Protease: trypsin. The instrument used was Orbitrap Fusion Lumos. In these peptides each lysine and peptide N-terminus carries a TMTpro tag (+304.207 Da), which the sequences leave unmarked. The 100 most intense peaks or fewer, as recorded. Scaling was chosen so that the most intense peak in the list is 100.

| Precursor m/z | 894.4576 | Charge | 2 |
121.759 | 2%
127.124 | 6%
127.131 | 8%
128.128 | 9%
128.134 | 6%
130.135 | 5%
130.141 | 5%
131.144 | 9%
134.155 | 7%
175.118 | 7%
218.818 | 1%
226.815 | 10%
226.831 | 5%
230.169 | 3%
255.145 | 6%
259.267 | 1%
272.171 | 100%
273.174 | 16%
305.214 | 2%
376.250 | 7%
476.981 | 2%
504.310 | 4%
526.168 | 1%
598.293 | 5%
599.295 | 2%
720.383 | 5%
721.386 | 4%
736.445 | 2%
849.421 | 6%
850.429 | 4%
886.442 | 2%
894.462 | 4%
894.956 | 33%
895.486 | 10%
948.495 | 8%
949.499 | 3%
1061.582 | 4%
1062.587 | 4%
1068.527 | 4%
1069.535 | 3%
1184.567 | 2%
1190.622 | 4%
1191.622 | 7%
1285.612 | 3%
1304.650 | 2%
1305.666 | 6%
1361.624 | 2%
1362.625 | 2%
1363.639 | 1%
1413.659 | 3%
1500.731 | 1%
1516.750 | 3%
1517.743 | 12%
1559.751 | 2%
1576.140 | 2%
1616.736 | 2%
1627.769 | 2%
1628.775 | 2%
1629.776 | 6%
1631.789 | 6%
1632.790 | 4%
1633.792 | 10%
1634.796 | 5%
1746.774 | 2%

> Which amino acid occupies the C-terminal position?
R, arginine.

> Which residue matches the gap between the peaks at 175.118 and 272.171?
The match is proline (P): gap 97.053, residue mass 97.053.

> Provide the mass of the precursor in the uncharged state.
It is 1786.901 Da, since (m/z − 1.00728) × 2 gives that value.

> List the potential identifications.
1. AQTDEVLENPDPR (confidence 0.99)

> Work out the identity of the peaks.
[(127.124, "tag reporter"), (127.131, "tag reporter"), (128.128, "tag reporter"), (128.134, "tag reporter"), (130.135, "tag reporter"), (130.141, "tag reporter"), (131.144, "tag reporter"), (134.155, "tag reporter"), (175.118, "y1"), (255.145, "y2-NH3"), (272.171, "y2"), (273.174, "y2 13C"), (305.214, "tag ion"), (376.250, "b1"), (504.310, "b2"), (598.293, "y5"), (599.295, "y5 13C"), (720.383, "b4"), (721.386, "b4 13C"), (849.421, "b5"), (850.429, "b5 13C"), (894.462, "parent(2+)"), (948.495, "b6"), (949.499, "b6 13C"), (1061.582, "b7"), (1062.587, "b7 13C"), (1068.527, "y9"), (1069.535, "y9 13C"), (1190.622, "b8"), (1304.650, "b9"), (1516.750, "b11")]

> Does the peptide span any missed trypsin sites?
There are none.

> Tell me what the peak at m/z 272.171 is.
The peak at m/z 272.171 is the ion y2, which here means the last 2 residues (PR), charge 1+.

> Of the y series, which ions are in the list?
y1, y2, y5 and y9.

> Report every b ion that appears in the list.
b1, b2, b4, b5, b6, b7, b8, b9 and b11.